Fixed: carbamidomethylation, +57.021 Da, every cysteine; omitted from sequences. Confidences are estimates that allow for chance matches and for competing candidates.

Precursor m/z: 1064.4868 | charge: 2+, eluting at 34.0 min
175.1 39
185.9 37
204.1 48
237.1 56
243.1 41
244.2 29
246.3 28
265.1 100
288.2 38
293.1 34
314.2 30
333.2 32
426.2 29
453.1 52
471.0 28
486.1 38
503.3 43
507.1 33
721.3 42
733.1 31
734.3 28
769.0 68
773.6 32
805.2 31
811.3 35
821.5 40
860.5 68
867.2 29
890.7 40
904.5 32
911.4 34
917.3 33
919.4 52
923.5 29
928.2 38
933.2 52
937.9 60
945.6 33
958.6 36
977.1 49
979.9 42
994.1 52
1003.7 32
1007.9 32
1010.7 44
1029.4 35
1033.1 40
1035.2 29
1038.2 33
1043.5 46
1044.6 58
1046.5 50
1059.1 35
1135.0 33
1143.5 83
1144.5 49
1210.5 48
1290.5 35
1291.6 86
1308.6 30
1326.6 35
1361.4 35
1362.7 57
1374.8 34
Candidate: TYMENKAFSMDEHNAALR [fairly confident, 90%]
Elemental formula: C90H138N26O30S2
Calculated mass: 2126.9514 Da
Precursor mass error: +3.6 ppm
Backbone bonds with an ion: 7 of 17
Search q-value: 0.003
Protein: G protein-coupled receptor class C group 5 member B (GPRC5B, A0A8D1MV48)
Location: 321-338
Organism: Sus scrofa
Measured neutral mass: 2126.959 Da
Fragment annotation: y1 175.1 | a2 237.1 | b2 265.1 | y2 288.2 | b4-18 507.1 | y15(2+) 867.2 | y16-18(2+) 923.5 | y10 1143.5 | y10 isotope 1144.5 | y11 1290.5 | y12 1361.4

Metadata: The sample material stems from Sus scrofa domesticus. Conditions of this sample: strain: Duroc; material: seminal plasma extracellular vesicles; method: nano-LC C18, Orbitrap Fusion Lumos, positive mode, data-dependent acquisition. The digestion used trypsin. The technique used to fragment the peptides was HCD. Expect fragment mass errors of up to 0.5 m/z.